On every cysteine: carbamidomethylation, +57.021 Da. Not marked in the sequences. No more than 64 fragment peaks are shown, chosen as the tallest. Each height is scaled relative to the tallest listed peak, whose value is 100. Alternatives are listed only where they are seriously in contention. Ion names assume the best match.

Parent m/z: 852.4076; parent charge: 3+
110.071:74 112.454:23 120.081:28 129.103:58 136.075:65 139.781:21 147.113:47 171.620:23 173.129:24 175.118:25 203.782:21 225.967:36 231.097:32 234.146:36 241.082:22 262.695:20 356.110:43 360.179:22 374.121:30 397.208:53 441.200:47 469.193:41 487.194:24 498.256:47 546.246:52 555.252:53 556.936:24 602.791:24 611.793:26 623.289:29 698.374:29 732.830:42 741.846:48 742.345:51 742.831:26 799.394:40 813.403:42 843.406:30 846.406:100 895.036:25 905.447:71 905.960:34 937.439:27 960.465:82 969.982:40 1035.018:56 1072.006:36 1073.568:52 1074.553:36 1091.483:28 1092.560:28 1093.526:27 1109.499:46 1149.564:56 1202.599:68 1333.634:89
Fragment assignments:
ion	m/z
precursor-H2O+++	846.406
y11	1333.634
y8	960.465
immonium H	110.071
y15++	905.447
y10	1202.599
immonium Y	136.075
y1-H2O	129.103
y17++	1035.018
y3	397.208
b9++	555.252
b9-H2O++	546.246
y9	1073.568
b12++ isotope	742.345
b12++	741.846
y1	147.113
y4	498.256
b9	1109.499
b3-H2O	356.110
b12-H2O++	732.830
y7	813.403
b4-H2O	469.193
y2	234.146
a2	231.097
b7	843.406
b3	374.121
y6	698.374
b9-H2O	1091.483
immonium F	120.081
b10++	611.793
b4	487.194
b10-H2O++	602.791
b2-H2O	241.082
Leading candidate: EEDIMKPEHIMELFDSITYSK
How sure: 99%
Molecular formula: C113H175N25O38S2 | Theoretical neutral mass: 2554.1971 Da | Explained intensity: 70% | Backbone bonds with an ion: 15 of 20 | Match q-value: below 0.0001 | Precursor neutral mass: 2554.201 Da | Stretches of unproven order: E1-D3, M5-K6, E8-H9, S16-I17

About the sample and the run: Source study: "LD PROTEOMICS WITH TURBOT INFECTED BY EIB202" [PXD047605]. Sample origin: Scophthalmus maximus. Conditions of this sample: material: liver lipid droplets; time: 48 hours post-injection; treatment: PBS injection (control). Proteolysis: trypsin. Instrument: Q Exactive HF (fragmentation by HCD).